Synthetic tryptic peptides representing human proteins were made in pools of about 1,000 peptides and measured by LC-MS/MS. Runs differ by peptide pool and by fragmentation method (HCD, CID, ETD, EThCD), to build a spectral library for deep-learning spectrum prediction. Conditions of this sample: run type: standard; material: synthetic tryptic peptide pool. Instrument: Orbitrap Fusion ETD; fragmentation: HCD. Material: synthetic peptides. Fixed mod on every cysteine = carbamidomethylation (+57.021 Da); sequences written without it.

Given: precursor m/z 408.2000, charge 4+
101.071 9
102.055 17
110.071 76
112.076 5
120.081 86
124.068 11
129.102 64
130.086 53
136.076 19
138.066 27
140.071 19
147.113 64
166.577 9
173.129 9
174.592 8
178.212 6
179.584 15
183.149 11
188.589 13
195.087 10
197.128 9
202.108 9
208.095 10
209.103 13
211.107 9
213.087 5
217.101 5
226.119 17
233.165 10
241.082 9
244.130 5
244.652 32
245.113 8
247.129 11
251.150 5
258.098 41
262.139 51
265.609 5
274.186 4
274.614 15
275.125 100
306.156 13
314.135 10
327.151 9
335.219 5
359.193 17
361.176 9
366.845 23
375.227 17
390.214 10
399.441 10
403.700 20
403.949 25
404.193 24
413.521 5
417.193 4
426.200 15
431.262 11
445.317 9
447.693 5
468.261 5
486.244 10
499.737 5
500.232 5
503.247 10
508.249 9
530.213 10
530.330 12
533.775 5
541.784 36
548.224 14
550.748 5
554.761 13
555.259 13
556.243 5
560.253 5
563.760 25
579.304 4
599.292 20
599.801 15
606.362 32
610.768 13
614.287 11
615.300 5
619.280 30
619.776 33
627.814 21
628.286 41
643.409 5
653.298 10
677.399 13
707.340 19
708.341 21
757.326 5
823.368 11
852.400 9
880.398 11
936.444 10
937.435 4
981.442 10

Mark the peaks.
101.071 is Imm-Q; 102.055 is Imm-E; 110.071 is Imm-H; 120.081 is Imm-F; 129.102 is y1-H2O; 130.086 is y1-NH3; 138.066 is b2²⁺; 147.113 is y1; 179.584 is b3-H2O²⁺; 188.589 is b3²⁺; 208.095 is b4-H2O²⁺; 217.101 is b4²⁺; 244.130 is y2-H2O; 245.113 is y2-NH3; 247.129 is a2; 262.139 is y2; 265.609 is b5-H2O²⁺; 274.614 is b5²⁺; 275.125 is b2; 375.227 is y3; 403.700 is p-H2O⁴⁺; 403.949 is p-NH3⁴⁺; 404.193 is p-NH3⁴⁺ 13C; 417.193 is b7-H2O²⁺; 426.200 is b7²⁺; 468.261 is y7²⁺; 499.737 is b8²⁺; 500.232 is b8²⁺ 13C; 530.213 is b5-H2O; 541.784 is y8²⁺; 548.224 is b5; 554.761 is b9-H2O²⁺; 555.259 is b9-NH3²⁺; 563.760 is b9²⁺; 579.304 is internal-FRFQ; 599.292 is y9²⁺; 599.801 is y9²⁺ 13C; 615.300 is y5-NH3; 619.280 is b10-H2O²⁺; 619.776 is b10-NH3²⁺; 627.814 is y10²⁺; 628.286 is b10²⁺; 981.442 is b8-NH3

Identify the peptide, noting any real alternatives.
{"HHTGDFRFQEIDK": "very strong, 99%"}

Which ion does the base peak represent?
m/z 275.125: b2, the first 2 residues (HH), charge 1+.

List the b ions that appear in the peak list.
b2, b3, b4, b5, b7, b8, b9 and b10.

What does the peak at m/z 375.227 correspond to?
What appears at m/z 375.227 is y3, namely the last 3 residues (IDK), charge 1+.